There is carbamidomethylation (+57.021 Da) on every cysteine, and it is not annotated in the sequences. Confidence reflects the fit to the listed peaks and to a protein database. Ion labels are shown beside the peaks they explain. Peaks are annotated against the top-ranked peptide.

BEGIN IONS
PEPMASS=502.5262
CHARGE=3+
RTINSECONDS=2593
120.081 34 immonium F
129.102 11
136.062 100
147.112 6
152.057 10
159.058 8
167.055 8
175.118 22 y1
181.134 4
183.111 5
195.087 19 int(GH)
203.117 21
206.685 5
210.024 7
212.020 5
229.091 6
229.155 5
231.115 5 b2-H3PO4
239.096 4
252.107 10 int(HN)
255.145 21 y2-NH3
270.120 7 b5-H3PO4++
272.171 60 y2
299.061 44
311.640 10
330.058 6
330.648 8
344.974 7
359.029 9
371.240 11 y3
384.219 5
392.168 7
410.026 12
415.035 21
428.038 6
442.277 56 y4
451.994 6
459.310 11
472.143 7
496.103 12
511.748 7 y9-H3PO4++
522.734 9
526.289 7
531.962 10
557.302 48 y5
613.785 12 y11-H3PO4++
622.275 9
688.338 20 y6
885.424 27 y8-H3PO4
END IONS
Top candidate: T(ph)FGHNT(ph)MDAVPR
Reliability: 0.99
Calculated mass: 1504.5571 Da; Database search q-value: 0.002; From protein: Solute carrier family 12 member 2 (SLC12A2, P55011); Location: 212-223; Taxon: Homo sapiens

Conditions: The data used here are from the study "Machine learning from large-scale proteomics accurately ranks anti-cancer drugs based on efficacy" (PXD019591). This sample is of Homo sapiens origin. Conditions of this sample: material: cancer cell line. Peptides were produced with trypsin as the protease. The instrument in this experiment was Q Exactive Plus.